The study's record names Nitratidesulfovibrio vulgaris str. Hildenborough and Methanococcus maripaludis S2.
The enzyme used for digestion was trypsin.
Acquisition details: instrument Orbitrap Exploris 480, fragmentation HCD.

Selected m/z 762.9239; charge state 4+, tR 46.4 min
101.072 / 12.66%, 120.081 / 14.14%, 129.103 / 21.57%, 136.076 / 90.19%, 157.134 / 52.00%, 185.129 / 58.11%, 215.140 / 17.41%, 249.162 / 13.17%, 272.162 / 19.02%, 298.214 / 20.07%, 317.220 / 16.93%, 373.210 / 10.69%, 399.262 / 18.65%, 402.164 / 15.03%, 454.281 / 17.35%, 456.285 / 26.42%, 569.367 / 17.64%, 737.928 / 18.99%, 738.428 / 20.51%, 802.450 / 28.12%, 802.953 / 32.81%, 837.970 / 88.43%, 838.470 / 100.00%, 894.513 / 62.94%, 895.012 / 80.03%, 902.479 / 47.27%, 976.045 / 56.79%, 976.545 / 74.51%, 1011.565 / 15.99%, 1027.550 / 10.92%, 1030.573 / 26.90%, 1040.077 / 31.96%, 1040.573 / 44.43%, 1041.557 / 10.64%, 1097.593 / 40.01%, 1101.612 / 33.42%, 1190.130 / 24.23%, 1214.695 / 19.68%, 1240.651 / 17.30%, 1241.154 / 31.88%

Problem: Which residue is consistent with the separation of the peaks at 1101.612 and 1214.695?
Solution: The gap is 113.083, which matches leucine or isoleucine (L/I), residue mass 113.084.

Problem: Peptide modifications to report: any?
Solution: None.

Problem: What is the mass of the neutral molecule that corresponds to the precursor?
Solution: Computed: 3047.666 Da. Method: (m/z − 1.00728) × 4.

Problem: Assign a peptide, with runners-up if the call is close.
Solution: ALITGITGQDGAYLAEFLLAKGYEVHGIK
Probability correct: 99%

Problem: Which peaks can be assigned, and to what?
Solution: Imm-Q (101.072), Imm-F (120.081), y1-H2O (129.103), Imm-Y (136.076), a2 (157.134), b2 (185.129), int. IT (215.140), int. ITG (272.162), b3 (298.214), y3 (317.220), int. TGIT (373.210), b4 (399.262), int. TGQD (402.164), y4 (454.281), b5 (456.285), b6 (569.367), y13++ (737.928), y13++ isotope (738.428), y14++ (802.450), y14++ isotope (802.953), y15++ (837.970), b9-NH3 (838.470), y16++ (894.513), y16++ isotope (895.012), y8 (902.479), y17++ (976.045), y17++ isotope (976.545), y18++ (1011.565), b11 (1027.550), y9 (1030.573), y19++ (1040.077), y19++ isotope (1040.573), y20++ (1097.593), y10 (1101.612), y22++ (1190.130), y11 (1214.695), y23++ (1240.651), y23++ isotope (1241.154)

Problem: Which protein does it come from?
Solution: GDP-mannose 4,6-dehydratase (gmd, Q72EX0, Nitratidesulfovibrio vulgaris), residues 4 to 32.

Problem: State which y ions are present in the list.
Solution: y3, y4, y8, y9, y10, y11, y13, y14, y15, y16, y17, y18, y19, y20, y22 and y23.

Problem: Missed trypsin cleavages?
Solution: 1 left uncut: after K21.